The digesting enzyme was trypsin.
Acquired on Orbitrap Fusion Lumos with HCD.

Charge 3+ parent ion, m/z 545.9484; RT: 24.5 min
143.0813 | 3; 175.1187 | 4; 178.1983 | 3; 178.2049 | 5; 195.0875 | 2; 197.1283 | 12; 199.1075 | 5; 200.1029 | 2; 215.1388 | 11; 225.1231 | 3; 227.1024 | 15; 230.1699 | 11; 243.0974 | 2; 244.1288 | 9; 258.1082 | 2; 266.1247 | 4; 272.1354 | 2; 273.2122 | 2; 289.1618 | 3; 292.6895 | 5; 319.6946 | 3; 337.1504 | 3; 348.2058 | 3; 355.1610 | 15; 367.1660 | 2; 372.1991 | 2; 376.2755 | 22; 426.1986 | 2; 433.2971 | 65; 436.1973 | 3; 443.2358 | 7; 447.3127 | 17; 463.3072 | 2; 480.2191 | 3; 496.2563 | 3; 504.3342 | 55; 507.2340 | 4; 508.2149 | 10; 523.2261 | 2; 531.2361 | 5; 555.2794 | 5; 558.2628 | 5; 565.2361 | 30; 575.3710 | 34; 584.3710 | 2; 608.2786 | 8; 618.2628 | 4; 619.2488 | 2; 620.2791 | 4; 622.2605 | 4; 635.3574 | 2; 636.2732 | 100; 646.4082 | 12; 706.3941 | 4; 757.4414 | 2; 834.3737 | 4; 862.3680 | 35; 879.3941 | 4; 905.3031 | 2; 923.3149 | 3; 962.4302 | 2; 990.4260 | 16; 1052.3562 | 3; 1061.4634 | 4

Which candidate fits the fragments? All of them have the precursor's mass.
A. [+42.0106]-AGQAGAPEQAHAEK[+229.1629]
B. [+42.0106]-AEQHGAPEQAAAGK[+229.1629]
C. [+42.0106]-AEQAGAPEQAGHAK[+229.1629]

Option: B; peptide: [+42.0106]-AEQHGAPEQAAAGK[+229.1629]. How many b and y ions match? 1 for A, 14 for B and 5 for C.

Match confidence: very high
Identified fragments:
376.2755: y1+
433.2971: y2+
504.3342: y3+
575.3710: y4+
646.4082: y5+
243.0974: b2+
508.2149: b4+
565.2361: b5+
636.2732: b6+
367.1660: b7++
862.3680: b8+
990.4260: b9+
1061.4634: b10+
531.2361: b10++
757.4414: y6-NH3+
618.2628: b6-H2O+
619.2488: b6-NH3+
480.2191: a4+
608.2786: a6+
834.3737: a8+
962.4302: a9+
143.0813: internal-AA
195.0875: internal-HG
199.1075: internal-PE-CO
200.1029: internal-QA
227.1024: internal-PE
258.1082: internal-EQ
266.1247: internal-QH
337.1504: internal-PEQ-H2O
355.1610: internal-PEQ
426.1986: internal-APEQ
230.1699: intact tag